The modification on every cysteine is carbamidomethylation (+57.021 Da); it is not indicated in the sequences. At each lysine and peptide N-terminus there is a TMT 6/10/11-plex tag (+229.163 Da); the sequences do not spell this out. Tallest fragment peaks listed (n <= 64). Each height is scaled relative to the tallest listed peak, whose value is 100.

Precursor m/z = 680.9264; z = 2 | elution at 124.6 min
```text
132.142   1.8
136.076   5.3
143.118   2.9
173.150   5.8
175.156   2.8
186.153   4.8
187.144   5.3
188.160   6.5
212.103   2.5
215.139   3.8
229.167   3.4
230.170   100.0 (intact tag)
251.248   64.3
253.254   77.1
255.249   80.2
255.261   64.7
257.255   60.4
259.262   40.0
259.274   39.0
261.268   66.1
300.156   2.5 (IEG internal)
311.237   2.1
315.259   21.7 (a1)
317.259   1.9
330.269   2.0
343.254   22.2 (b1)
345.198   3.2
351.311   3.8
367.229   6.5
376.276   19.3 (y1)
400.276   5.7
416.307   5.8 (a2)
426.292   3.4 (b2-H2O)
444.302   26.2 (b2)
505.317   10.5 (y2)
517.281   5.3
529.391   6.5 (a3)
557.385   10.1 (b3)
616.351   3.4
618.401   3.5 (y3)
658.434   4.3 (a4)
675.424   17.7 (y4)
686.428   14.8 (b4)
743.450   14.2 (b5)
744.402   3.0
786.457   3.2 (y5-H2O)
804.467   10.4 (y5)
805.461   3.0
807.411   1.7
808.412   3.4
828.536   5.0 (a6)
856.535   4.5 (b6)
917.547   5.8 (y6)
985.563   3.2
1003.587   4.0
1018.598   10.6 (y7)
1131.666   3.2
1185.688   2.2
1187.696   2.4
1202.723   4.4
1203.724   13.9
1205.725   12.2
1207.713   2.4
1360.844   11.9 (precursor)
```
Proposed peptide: LTIEGLEK (prob. 99%)
Mass error: +0.2 ppm
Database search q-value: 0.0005
From protein: Microtubule-associated protein RP/EB family member 1 (MGAL_10B003077, A0A8B6D1I6)
Organism: Mytilus galloprovincialis
Measured neutral mass: 1359.838 Da
Order taken from the database: none

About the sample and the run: Organism(s): Mytilus galloprovincialis. The sample: material: oocytes; multiplexed conditions: seawater control, DMSO 1.5 M, ethylene glycol 1.5 M, each cryoprotectant with flash freezing or monitored slow freezing; fraction: 4. The sample was digested using trypsin. The peptides were measured on LTQ Orbitrap Elite.